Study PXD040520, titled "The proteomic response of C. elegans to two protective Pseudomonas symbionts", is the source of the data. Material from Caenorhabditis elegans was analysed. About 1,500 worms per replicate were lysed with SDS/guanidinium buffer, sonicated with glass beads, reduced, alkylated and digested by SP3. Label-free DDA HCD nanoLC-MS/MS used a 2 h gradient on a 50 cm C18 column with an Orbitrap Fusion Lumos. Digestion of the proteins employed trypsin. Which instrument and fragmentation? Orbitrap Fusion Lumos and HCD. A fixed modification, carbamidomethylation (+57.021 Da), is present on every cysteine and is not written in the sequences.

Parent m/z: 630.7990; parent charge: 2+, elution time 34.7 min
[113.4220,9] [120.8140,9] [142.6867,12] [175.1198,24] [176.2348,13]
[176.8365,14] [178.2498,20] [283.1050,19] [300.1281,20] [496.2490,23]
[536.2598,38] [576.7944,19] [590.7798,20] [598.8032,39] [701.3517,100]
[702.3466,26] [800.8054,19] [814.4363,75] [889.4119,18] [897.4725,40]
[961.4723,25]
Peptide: GNQM(ox)LGNAHFR - 0.90
Mods: oxidation on M4; Bond coverage: 4 of 10; From protein: Large ribosomal subunit protein eL13 (rpl-13, P91128)
Peaks accounted for: 701.3517 [y6] | 814.4363 [y7] | 897.4725 [y8-CH4SO] | 598.8032 [precursor-CH4SO++] | 961.4723 [y8] | 175.1198 [y1] | 300.1281 [b3] | 283.1050 [b3-NH3]